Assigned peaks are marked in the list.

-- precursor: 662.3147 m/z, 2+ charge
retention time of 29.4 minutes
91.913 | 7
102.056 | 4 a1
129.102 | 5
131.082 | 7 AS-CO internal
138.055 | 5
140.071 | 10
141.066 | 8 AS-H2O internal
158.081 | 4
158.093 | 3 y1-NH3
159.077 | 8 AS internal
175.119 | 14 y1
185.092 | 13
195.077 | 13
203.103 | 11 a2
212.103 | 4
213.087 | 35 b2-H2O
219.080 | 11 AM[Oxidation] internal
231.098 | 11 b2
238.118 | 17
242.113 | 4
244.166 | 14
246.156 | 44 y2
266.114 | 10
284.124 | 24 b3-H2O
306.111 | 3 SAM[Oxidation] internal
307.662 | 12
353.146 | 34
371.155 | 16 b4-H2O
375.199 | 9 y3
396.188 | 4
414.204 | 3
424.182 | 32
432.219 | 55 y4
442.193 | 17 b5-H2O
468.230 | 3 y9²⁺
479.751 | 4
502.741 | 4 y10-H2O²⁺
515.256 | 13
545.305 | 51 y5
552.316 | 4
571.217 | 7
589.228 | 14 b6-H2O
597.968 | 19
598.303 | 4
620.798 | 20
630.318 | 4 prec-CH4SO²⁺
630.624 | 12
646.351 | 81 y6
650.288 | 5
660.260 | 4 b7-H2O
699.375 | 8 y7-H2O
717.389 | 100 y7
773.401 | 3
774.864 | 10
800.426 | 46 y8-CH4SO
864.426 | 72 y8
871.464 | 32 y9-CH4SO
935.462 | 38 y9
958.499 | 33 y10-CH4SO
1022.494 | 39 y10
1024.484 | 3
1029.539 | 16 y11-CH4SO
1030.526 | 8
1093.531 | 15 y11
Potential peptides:
- ETASAM[Oxidation]ATLGEAR 99%
Modifications: oxidation on M6
Mass error: +0.9 ppm
Bonds covered: 11 of 12
Protein: Lysine-specific demethylase 5B (KDM5B, Q9UGL1)
Position in protein: 1137-1149
Measured neutral mass: 1322.615 Da
Residues the ladder does not order: E1-T2

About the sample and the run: The sample derives from Homo sapiens. Conditions of this sample: strain: U2OS; treatment: hydroxyurea; time: 24 h; extract: His10-SUMO-2 conjugate purification (denaturing). Protein cleavage by trypsin. Fragmentation mode: HCD.